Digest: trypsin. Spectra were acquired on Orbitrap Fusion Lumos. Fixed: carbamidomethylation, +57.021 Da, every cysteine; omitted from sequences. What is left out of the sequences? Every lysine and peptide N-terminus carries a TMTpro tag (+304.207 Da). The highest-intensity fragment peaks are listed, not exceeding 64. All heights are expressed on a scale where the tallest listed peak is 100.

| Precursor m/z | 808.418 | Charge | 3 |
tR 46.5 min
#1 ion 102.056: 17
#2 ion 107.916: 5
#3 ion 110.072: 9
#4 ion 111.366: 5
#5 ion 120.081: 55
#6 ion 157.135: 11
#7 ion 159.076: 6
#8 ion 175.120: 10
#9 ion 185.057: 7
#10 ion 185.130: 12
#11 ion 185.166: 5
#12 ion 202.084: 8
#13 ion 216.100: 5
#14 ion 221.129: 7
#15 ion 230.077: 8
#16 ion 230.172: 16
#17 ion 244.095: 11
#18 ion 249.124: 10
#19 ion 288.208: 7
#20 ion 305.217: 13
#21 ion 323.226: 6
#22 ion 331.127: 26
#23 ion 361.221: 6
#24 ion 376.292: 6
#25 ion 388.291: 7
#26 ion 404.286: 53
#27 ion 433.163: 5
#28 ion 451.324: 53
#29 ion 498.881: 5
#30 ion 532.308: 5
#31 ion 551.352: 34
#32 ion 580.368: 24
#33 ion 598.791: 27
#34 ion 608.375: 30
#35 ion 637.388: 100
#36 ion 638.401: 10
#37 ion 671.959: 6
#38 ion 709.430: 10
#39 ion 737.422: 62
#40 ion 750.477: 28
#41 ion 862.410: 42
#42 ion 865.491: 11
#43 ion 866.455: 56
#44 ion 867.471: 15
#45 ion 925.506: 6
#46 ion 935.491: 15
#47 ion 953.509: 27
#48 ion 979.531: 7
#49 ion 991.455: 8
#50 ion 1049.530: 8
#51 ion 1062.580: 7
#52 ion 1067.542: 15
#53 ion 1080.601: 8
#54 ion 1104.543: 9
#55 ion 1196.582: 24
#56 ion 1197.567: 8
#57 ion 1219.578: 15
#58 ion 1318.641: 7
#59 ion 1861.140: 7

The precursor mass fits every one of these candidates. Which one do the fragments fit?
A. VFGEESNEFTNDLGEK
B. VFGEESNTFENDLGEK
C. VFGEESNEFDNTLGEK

A - VFGEESNEFTNDLGEK. b and y ions with a match: 14 for A, 12 for B and 12 for C.

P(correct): 0.99
Marked peaks:
102.056  immonium E
120.081  immonium F
202.084  int(SN)
216.100  int(TN)
221.129  int(FT-CO)
230.077  int(ND)
244.095  int(NE)
249.124  int(FT)
305.217  cleaved tag
331.127  int(ESN)
376.292  a1
404.286  b1
451.324  y1
551.352  b2
580.368  y2
608.375  b3
637.388  y3
709.430  a4
737.422  b4
750.477  y4
865.491  y5
866.455  b5
925.506  a6
935.491  b6-H2O
953.509  b6
979.531  y6
1049.530  b7-H2O
1062.580  y7-H2O
1067.542  b7
1080.601  y7
1196.582  b8